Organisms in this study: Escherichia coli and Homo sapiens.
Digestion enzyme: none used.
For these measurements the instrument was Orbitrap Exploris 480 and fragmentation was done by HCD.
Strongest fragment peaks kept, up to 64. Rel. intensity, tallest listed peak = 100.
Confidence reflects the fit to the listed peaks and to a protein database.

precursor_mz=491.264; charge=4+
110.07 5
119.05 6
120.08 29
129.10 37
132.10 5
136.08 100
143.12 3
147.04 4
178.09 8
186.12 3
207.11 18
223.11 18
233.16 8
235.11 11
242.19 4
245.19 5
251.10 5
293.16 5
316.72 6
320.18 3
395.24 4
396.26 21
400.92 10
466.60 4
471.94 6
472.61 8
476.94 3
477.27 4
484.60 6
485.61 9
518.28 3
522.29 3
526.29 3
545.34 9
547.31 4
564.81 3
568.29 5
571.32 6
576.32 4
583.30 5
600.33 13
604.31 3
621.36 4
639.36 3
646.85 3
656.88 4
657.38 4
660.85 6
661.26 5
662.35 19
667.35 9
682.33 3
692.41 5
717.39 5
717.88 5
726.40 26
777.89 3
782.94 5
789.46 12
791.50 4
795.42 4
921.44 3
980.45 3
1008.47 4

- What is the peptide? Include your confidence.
  1) YSFIKGDTSGDYRKVLL: very high

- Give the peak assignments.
  132.10 is y1+, 245.19 is y2+, 791.50 is y6+, 396.26 is y6++, 576.32 is y10++, 662.35 is y12++, 726.40 is y13++, 484.60 is y13+++, 782.94 is y14++, 522.29 is y14+++, 571.32 is y15+++, 600.33 is y16+++, 251.10 is b2+, 639.36 is b5+, 320.18 is b5++, 717.39 is y13-H2O++, 717.88 is y13-NH3++, 223.11 is a2+, 186.12 is int(KG), 207.11 is int(SF-CO), 235.11 is int(SF), 242.19 is int(IK), 120.08 is imm(F), 136.08 is imm(Y)

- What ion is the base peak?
  Assignment for m/z 136.08: imm(Y), i.e. the immonium ion of tyrosine.